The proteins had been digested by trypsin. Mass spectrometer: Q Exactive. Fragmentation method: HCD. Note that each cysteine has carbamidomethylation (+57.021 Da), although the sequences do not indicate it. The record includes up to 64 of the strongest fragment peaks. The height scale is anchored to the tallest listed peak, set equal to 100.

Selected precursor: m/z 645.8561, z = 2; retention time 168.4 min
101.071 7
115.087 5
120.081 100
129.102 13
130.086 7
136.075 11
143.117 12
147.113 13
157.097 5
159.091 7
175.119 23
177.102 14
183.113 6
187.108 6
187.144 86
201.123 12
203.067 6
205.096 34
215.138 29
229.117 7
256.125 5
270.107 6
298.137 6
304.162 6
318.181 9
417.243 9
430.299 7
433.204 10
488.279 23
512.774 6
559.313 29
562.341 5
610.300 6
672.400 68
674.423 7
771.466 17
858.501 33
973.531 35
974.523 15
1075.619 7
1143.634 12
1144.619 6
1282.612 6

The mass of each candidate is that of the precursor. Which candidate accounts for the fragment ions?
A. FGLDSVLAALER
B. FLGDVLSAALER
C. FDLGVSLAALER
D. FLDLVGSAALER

FGLDSVLAALER, labeled A. Series b and y, matched ions: 13 for A, 10 for B, 9 for C and 6 for D.

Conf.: 99%
Annotated peaks:
- 120.081: immonium F
- 175.119: y1
- 177.102: a2
- 187.108: internal SV
- 201.123: internal LD-28
- 203.067: internal DS
- 205.096: b2
- 229.117: internal LD
- 304.162: y2
- 318.181: b3
- 417.243: y3
- 433.204: b4
- 488.279: y4
- 559.313: y5
- 672.400: y6
- 771.466: y7
- 858.501: y8
- 973.531: y9
- 1143.634: y11